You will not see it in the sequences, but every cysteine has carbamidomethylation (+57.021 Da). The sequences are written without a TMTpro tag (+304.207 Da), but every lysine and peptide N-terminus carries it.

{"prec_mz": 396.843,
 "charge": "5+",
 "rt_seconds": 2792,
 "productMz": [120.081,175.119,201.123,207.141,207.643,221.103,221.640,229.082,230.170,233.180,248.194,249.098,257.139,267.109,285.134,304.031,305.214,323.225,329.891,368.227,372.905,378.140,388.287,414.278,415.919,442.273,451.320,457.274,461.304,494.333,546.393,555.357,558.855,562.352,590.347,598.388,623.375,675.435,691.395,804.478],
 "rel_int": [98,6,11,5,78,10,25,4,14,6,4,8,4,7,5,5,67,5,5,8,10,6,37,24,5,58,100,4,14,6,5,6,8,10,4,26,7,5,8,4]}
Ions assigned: 451.32 = y1 +K, 598.39 = y2 +F, 368.23 = y3^2 +H, 442.27 = b1 +H, 221.64 = b1^2, 555.36 = b2 +L, 494.33 = b3^2 +K, 329.89 = b3^3, 558.86 = b4^2 +E, 372.91 = b4^3, 623.38 = b5^2 +E, 415.92 = b5^3, 414.28 = a1, 249.10 = int(EH-H2O), 257.14 = int(HF-CO), 267.11 = int(EH), 285.13 = int(HF), 546.39 = int(LK), 562.35 = int(KE), 675.44 = int(LKE), 691.40 = int(KEE), 804.48 = int(LKEE), 120.08 = immonium F, 305.21 = cleaved tag
Best match: HLKEEHFK
Assignment confidence: 99%
PTMs: only the fixed ones | Calculated mass: 1979.1774 Da | Share of listed intensity explained: 70% | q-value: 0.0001 | Residues the ladder does not order: none

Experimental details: This sample is of Rattus norvegicus origin. Sample conditions: strain: Wistar (RjHan:WI), male; material: liver; fraction: 2. Peptides were produced with trypsin as the protease. Mass spectrometer Q Exactive HF, fragmentation HCD.